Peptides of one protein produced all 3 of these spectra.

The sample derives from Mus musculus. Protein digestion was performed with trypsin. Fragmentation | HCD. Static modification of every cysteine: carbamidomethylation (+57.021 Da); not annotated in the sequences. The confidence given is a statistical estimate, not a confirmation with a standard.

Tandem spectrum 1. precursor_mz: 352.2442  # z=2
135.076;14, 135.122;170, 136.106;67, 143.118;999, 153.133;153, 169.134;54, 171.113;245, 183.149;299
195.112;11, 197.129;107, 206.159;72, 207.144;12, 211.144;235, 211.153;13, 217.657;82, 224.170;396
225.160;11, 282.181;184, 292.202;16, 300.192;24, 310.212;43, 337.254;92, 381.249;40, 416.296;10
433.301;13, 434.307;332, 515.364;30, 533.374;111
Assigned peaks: {"143.118": "a2", "224.170": "y2", "434.307": "y4", "183.149": "PL-CO internal", "171.113": "b2", "211.144": "PL internal", "282.181": "PLA internal", "135.122": "y1-H2O", "153.133": "y1", "533.374": "y5", "197.129": "VP internal", "337.254": "y3", "217.657": "y4^2", "206.159": "y2-H2O", "136.106": "y1-NH3", "169.134": "VP-CO internal", "310.212": "IVP internal", "381.249": "VPLA internal", "207.144": "y2-NH3", "416.296": "y4-H2O"}
Top candidate: GIVPLAK[Label:13C(6)]
Posterior probability: 99%

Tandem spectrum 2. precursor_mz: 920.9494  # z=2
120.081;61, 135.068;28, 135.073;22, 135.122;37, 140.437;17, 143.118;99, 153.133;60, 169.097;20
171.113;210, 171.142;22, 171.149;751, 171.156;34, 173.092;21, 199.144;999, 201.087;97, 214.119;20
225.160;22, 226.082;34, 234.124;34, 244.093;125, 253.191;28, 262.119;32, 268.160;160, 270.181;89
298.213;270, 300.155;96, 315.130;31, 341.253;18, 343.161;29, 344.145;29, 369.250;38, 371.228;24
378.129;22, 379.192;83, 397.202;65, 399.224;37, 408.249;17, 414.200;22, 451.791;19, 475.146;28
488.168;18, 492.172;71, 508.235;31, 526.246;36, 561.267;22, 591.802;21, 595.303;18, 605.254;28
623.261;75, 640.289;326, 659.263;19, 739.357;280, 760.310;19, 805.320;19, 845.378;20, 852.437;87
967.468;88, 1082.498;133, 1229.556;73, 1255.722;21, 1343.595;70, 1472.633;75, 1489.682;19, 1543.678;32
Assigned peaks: {"199.144": "b2", "171.149": "a2", "640.289": "y5", "739.357": "y6", "298.213": "b3", "171.113": "VA internal", "268.160": "y2", "1082.498": "y9", "244.093": "EN internal", "143.118": "VA-CO internal", "201.087": "AE internal", "300.155": "VAE internal", "270.181": "VVA internal", "967.468": "y8", "852.437": "y7", "379.192": "y3-H2O", "623.261": "y5-NH3", "1229.556": "y10", "492.172": "NFDD internal", "1343.595": "y11", "397.202": "y3", "120.081": "immonium F", "153.133": "y1", "369.250": "b4", "399.224": "VVAE internal", "135.122": "y1-H2O", "526.246": "y4", "234.124": "NF-CO internal", "226.082": "EN-H2O internal", "1543.678": "y13", "262.119": "NF internal", "508.235": "y4-H2O", "315.130": "AEN internal", "344.145": "DDI internal", "343.161": "VNE internal", "414.200": "VAEN internal", "378.129": "FDD internal", "173.092": "AE-CO internal", "214.119": "VN internal", "341.253": "a4", "595.303": "b6-NH3"}
Top candidate: VVVAENFDDIVNEEDK[Label:13C(6)]
Posterior probability: 99%

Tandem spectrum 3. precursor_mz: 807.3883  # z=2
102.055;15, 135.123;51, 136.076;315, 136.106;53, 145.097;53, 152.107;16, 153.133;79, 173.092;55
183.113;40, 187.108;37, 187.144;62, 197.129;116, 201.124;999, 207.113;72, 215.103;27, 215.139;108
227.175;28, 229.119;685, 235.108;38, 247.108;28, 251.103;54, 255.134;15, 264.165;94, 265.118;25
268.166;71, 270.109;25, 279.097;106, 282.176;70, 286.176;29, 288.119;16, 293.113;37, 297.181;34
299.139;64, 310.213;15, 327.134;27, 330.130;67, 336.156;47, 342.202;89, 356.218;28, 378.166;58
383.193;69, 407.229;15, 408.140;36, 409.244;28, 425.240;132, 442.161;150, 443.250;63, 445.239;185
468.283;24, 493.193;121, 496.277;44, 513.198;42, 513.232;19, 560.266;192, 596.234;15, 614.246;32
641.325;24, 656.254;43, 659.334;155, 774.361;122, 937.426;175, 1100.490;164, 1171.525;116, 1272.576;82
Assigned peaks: {"201.124": "a2", "229.119": "b2", "136.076": "immonium Y", "560.266": "y4", "445.239": "y3", "937.426": "y7", "1100.490": "y8", "659.334": "y5", "442.161": "YYD internal", "425.240": "b4-H2O", "774.361": "y6", "493.193": "YDVD internal", "197.129": "LT-H2O internal", "1171.525": "y9", "215.139": "LT internal", "279.097": "YD internal", "264.165": "y2-H2O", "342.202": "b3", "1272.576": "y10", "153.133": "y1", "207.113": "AY-CO internal", "268.166": "LTA-H2O internal", "282.176": "y2", "330.130": "DVD internal", "299.139": "YY-CO internal", "443.250": "b4", "187.144": "LT-CO internal", "378.166": "YDV internal", "173.092": "TA internal", "251.103": "YD-CO internal", "145.097": "TA-CO internal", "136.106": "y1-NH3", "135.123": "y1-H2O", "336.156": "TAY internal", "496.277": "b5-H2O", "513.198": "AYYD internal", "235.108": "AY internal", "293.113": "YE internal", "187.108": "DV-CO internal", "408.140": "DYE internal", "286.176": "LTA internal", "227.175": "LL internal", "215.103": "DV internal", "327.134": "YY internal", "265.118": "YE-CO internal", "641.325": "y5-H2O", "102.055": "immonium E"}
Top candidate: DLLTAYYDVDYEK[Label:13C(6)]
Posterior probability: 99%

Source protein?
Protein disulfide-isomerase A3 (Pdia3, P27773).

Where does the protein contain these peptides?
GIVPLAK (76-82), DLLTAYYDVDYEK (259-271), VVVAENFDDIVNEEDK (380-395).

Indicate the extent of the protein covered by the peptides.
Together they cover 36 out of 505 residues (7%).